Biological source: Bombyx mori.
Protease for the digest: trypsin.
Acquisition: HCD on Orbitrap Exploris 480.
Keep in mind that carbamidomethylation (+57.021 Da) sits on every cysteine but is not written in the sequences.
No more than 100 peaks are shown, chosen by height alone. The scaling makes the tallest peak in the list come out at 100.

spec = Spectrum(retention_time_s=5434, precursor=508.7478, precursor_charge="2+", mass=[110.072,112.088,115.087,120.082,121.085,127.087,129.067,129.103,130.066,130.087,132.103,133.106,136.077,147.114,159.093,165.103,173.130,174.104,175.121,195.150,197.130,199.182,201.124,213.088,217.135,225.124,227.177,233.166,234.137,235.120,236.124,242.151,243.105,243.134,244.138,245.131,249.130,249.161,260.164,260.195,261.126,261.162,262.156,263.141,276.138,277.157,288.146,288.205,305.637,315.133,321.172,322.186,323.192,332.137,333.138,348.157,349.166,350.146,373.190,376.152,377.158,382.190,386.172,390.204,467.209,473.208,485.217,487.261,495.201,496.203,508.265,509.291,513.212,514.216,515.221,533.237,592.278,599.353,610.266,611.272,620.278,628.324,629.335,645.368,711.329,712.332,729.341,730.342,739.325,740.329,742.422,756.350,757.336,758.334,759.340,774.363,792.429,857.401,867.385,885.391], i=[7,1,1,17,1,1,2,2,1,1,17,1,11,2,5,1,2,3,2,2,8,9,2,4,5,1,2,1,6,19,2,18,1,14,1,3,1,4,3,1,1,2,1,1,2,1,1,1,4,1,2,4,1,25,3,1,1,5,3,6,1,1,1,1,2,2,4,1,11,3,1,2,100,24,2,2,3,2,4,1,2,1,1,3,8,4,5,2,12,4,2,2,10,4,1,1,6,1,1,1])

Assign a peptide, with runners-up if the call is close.
  HPDYPFQL: near certain, 99%

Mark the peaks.
110.072 = imm(H) | 120.082 = imm(F) | 121.085 = imm(F) isotope | 132.103 = y1 | 133.106 = y1 isotope | 136.077 = imm(Y) | 213.088 = internal PD | 217.135 = internal PF-CO | 235.120 = b2 | 236.124 = b2 isotope | 242.151 = y2-H2O | 243.134 = y2-NH3 | 244.138 = y2-NH3 isotope | 245.131 = internal PF | 260.164 = y2 | 261.126 = internal YP | 276.138 = internal FQ | 305.637 = b5 2+ | 332.137 = b3-H2O | 333.138 = b3-H2O isotope | 350.146 = b3 | 373.190 = internal PFQ | 376.152 = internal PDY | 377.158 = internal PDY isotope | 390.204 = y3-NH3 | 473.208 = internal PDYP | 485.217 = a4 | 487.261 = y4-NH3 | 495.201 = b4-H2O | 496.203 = b4-H2O isotope | 513.212 = b4 | 514.216 = b4 isotope | 515.221 = b4 2nd isotope | 610.266 = b5 | 611.272 = b5 isotope | 620.278 = internal PDYPF | 729.341 = a6 | 730.342 = a6 isotope | 739.325 = b6-H2O | 740.329 = b6-H2O isotope | 757.336 = b6 | 758.334 = b6 isotope | 759.340 = b6 2nd isotope | 857.401 = a7 | 867.385 = b7-H2O | 885.391 = b7

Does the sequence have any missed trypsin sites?
No site was missed.

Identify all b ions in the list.
b2, b3, b4, b5, b6 and b7.

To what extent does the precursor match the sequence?
That is an error of +4.6 ppm, since the calculated m/z is 508.7454.

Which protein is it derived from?
Aldo-keto reductase (ald1, H9IVS0), residues 332 to 339 (shared; other genes: 1).